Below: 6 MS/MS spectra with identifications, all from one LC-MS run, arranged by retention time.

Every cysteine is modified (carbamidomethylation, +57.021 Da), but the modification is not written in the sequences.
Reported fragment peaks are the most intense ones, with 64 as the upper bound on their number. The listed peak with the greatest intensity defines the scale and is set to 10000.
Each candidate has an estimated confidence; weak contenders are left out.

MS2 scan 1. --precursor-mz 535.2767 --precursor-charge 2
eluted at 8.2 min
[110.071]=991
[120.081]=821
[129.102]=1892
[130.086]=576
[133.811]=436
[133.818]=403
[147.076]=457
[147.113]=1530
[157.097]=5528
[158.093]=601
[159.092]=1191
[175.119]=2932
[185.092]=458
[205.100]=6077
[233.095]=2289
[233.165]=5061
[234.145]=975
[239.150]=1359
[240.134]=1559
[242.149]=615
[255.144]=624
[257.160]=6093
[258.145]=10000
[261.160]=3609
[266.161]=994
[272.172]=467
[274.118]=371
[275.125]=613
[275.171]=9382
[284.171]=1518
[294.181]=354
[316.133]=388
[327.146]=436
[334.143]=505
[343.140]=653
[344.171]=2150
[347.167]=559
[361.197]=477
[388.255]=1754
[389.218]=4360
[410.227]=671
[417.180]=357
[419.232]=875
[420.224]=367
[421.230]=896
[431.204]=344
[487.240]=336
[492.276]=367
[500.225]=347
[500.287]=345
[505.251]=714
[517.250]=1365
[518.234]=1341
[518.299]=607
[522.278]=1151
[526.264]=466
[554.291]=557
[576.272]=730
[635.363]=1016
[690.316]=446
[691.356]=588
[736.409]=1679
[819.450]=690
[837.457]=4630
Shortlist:
1. TMTTLTHHK, high
Assigned peaks: 110.071 immonium H, 129.102 y1-H2O+, 130.086 y1-NH3+, 147.113 y1+, 205.100 a2+, 233.095 b2+, 266.161 y2-H2O+, 284.171 y2+, 316.133 b3-H2O+, 334.143 b3+, 410.227 y7-H2O++, 417.180 b4-H2O+, 419.232 y7++, 421.230 y3+, 505.251 y4-NH3+, 522.278 y4+, 635.363 y5+, 736.409 y6+, 819.450 y7-H2O+, 837.457 y7+

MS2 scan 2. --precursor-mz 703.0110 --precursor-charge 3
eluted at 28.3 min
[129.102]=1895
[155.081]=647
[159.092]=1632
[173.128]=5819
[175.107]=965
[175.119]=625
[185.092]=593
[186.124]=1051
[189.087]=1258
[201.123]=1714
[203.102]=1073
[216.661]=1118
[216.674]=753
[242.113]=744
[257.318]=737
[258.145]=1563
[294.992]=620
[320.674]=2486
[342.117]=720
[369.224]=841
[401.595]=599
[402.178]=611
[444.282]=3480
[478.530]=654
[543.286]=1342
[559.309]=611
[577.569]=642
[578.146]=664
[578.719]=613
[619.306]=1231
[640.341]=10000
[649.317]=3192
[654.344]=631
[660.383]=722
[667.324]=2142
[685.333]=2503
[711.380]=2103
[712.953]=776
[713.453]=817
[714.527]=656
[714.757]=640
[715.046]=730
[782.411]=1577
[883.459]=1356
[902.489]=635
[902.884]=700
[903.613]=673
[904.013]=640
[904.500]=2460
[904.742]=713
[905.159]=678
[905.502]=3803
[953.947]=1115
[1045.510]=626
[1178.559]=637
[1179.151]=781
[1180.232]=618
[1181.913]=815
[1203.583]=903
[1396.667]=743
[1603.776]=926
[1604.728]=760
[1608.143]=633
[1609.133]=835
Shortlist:
1. SLGASASHGPNSSATAAPSSPPR, fairly high
Assigned peaks: 173.128 a2+, 175.119 y1+, 201.123 b2+, 258.145 b3+, 320.674 y6++, 369.224 y3+, 543.286 y5+, 640.341 y6+, 711.380 y7+, 782.411 y8+, 883.459 y9+, 953.947 y21++

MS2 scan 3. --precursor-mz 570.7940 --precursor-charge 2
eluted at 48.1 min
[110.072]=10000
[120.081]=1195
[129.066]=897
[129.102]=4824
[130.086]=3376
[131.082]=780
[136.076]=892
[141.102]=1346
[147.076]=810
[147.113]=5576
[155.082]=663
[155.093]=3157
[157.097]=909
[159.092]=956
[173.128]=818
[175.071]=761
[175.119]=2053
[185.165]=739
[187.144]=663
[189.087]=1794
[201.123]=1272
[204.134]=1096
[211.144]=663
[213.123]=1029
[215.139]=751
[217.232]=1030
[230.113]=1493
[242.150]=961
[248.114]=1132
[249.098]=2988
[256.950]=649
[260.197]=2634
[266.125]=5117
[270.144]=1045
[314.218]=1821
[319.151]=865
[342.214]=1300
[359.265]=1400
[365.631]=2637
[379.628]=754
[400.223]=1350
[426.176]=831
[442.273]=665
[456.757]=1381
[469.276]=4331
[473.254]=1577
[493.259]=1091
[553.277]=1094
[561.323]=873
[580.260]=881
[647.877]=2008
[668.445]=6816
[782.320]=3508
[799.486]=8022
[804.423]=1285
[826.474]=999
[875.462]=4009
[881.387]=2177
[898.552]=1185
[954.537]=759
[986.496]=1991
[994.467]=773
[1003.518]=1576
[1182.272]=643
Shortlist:
1. HQAGWSDVLK, high
Assigned peaks: 110.072 immonium H, 129.066 int AG, 129.102 y1-H2O+, 130.086 y1-NH3+, 147.113 y1+, 159.092 immonium W, 248.114 b2-H2O+, 249.098 b2-NH3+, 260.197 y2+, 266.125 b2+, 319.151 b3-H2O+, 359.265 y3+, 493.259 y9-H2O++, 561.323 y5+, 580.260 b5+, 782.320 b7+, 804.423 y7+, 875.462 y8+, 881.387 b8+, 986.496 y9-NH3+, 994.467 b9+, 1003.518 y9+

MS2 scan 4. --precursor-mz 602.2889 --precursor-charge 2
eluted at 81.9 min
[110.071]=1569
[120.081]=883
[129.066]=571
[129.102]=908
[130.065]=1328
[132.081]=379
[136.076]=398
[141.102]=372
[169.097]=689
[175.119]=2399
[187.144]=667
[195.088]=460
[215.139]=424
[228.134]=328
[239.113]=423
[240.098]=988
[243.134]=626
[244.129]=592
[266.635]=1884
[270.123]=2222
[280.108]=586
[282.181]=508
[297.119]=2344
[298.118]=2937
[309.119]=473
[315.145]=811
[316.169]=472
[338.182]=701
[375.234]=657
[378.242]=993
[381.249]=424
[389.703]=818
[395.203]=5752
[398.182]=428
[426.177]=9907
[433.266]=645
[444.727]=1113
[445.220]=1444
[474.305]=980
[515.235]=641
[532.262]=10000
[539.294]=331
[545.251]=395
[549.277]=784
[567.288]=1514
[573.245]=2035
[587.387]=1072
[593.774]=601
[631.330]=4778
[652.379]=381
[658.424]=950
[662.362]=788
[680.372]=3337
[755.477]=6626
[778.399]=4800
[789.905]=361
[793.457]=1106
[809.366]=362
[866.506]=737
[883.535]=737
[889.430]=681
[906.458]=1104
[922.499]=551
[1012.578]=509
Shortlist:
1. (pyro)-QWQFVHGYR, high
Assigned peaks: 110.071 immonium H, 120.081 immonium F, 136.076 immonium Y, 175.119 y1+, 195.088 int HG, 266.635 y4++, 270.123 a2+, 280.108 b2-H2O+, 298.118 b2+, 315.145 int WQ, 316.169 y5++, 338.182 y2+, 389.703 y6++, 395.203 y3+, 398.182 a3+, 426.177 b3+, 445.220 y7-NH3++, 515.235 b8++, 532.262 y4+, 545.251 a4+, 573.245 b4+, 593.774 p-NH3++, 631.330 y5+, 778.399 y6+, 809.366 b6+, 889.430 y7-NH3+, 906.458 y7+
Probably co-isolated: THGASLLLEQPALVVTR/3 at m/z 602.35, with 239.113 b2+, 375.234 y3+, 474.305 y4+, 567.288 b6+, 587.387 y5+, 658.424 y6+, 680.372 b7+, 755.477 y7+, 793.457 b8+, 883.535 y8+, 922.499 b9+, 1012.578 y9+

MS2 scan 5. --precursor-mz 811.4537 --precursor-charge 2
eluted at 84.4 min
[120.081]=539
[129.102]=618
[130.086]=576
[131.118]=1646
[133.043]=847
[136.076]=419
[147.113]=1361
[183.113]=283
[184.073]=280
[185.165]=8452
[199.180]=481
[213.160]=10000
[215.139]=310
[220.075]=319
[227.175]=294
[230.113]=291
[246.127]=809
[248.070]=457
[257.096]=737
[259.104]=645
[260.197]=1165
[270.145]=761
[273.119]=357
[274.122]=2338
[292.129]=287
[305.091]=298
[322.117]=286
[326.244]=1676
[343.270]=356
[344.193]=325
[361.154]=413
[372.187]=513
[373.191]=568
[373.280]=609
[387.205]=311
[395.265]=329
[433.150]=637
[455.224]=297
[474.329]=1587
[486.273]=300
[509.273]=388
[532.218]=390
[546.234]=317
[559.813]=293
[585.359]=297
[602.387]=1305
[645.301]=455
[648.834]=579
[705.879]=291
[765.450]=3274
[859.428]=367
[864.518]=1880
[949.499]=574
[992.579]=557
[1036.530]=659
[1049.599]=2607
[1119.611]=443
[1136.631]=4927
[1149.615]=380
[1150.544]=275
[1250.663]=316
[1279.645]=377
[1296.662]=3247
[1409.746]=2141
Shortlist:
1. VILCSGQVYQTLLK, high
Assigned peaks: 129.102 y1-H2O+, 130.086 y1-NH3+, 133.043 immonium C(cam), 136.076 immonium Y, 147.113 y1+, 185.165 a2+, 199.180 int IL-CO, 213.160 b2+, 215.139 int TL, 220.075 int CS-CO, 227.175 int IL, 230.113 int QT, 246.127 int LC-CO, 248.070 int CS, 260.197 y2+, 273.119 int SGQ, 274.122 int LC, 292.129 int YQ, 305.091 int CSG, 326.244 b3+, 361.154 int LCS, 372.187 int SGQV, 373.280 y3+, 387.205 int ILC, 433.150 int CSGQ, 474.329 y4+, 486.273 b4+, 559.813 y10-H2O++, 585.359 y5-NH3+, 602.387 y5+, 648.834 y11++, 765.450 y6+, 864.518 y7+, 992.579 y8+, 1049.599 y9+, 1119.611 y10-NH3+, 1136.631 y10+, 1279.645 y11-NH3+, 1296.662 y11+, 1409.746 y12+

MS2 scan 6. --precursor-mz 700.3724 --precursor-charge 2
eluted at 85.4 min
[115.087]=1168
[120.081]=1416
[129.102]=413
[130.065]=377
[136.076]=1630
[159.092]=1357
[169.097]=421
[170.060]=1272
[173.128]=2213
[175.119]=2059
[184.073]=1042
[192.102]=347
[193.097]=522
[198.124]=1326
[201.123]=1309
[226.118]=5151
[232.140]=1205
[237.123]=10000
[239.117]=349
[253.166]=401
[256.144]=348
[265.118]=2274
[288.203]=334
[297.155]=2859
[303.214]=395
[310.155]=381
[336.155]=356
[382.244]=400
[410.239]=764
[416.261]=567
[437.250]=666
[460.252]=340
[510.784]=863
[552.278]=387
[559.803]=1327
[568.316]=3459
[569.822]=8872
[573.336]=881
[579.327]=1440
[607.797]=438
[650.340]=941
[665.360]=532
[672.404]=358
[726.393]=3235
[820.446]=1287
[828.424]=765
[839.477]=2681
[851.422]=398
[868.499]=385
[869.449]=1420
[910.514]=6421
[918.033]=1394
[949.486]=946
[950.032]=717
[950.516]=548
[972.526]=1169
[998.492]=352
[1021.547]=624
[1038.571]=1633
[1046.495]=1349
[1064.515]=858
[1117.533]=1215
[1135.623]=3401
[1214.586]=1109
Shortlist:
1. TYPQALFYQLR, high
Assigned peaks: 120.081 immonium F, 136.076 immonium Y, 175.119 y1+, 198.124 int PQ-CO, 226.118 int PQ, 237.123 a2+, 265.118 b2+, 288.203 y2+, 297.155 int PQA, 410.239 int PQAL, 416.261 y3+, 460.252 int QALF, 552.278 int LFYQ, 559.803 y9-NH3++, 568.316 y9++, 579.327 y4+, 726.393 y5+, 839.477 y6+, 910.514 y7+, 1021.547 y8-NH3+, 1038.571 y8+, 1135.623 y9+

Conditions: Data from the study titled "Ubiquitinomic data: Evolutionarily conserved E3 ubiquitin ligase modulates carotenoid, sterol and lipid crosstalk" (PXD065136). Derived from Phaffia rhodozyma. Sample details: strain: CBS 6938; material: cells; time: 12 h culture; extract: K-ε-GG ubiquitin remnant peptide enrichment. Digested with trypsin. The fragmentation method was HCD, and the measurements were made on Q Exactive HF-X.